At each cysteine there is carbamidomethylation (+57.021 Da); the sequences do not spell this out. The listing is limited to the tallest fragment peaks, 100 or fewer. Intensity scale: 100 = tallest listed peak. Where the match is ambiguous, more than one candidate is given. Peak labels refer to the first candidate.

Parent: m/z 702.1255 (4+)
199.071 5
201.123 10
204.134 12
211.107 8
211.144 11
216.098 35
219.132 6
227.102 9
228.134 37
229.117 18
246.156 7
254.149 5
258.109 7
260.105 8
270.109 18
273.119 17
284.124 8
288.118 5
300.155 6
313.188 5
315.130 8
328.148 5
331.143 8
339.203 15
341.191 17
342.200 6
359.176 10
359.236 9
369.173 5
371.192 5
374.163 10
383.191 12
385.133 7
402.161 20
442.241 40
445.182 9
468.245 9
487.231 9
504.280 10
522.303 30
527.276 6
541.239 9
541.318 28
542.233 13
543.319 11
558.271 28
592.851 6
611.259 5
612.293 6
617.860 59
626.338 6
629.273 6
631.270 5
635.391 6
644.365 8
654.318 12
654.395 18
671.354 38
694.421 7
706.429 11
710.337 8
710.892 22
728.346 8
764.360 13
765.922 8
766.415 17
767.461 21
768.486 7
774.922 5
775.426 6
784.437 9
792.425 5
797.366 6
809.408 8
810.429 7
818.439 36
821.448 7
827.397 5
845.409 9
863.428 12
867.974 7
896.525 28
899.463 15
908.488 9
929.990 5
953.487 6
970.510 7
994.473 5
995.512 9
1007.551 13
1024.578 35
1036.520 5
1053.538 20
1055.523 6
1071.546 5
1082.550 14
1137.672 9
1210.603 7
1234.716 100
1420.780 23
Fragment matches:
y2: 204.13
y3: 341.19
y4: 442.24
y6: 654.40
y8: 896.53
y9: 1024.58
y9(3+): 342.20
y10: 1137.67
y11: 1234.72
y11(2+): 617.86
y13: 1420.78
y13(2+): 710.89
y14(2+): 774.92
y15(2+): 818.44
y16(2+): 867.97
b2: 228.13
b3: 359.18
b4: 487.23
b5: 558.27
b6: 671.35
b7: 784.44
b8: 899.46
b9: 970.51
b10: 1071.55
y9-17: 1007.55
y9-17(2+): 504.28
y14-18(2+): 765.92
b2-17: 211.11
b5-17: 541.24
b10-18: 1053.54
internal TV: 201.12
internal PI: 211.14
internal SQ: 216.10
internal EP: 227.10
internal LD: 229.12
internal QE: 258.11
internal MQ: 260.11
internal DAT-18: 270.11
internal SQG: 273.12
internal GEP: 284.12
internal DAT: 288.12
internal LDA: 300.16
internal QAI: 313.19
internal QGE: 315.13
internal MQA: 331.14
internal PIQ: 339.20
internal IQE: 371.19
internal SQGE: 402.16
internal EPIQ: 468.25
y14(2+) iso1: 775.43
Proposed peptide: LNMQAILDATVSQGEPIQELLVTHGK
Confidence: 99%
Modifications: none | Calculated mass: 2804.4742 Da | Matched intensity: 66% | Bond coverage: 20 of 25 | Protein: Zinc finger MYND domain-containing protein 10 (ZMYND10, O75800) | Residues the ladder does not order: L1-N2, G14-E15, E19-L20, L21-V22, G25-K26

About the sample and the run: Sample from Homo sapiens. Experimental condition: material: high-grade serous ovarian tumour tissue; clinical group: high-grade serous ovarian cancer. Cleavage enzyme: trypsin. Precursor fragmentation: HCD.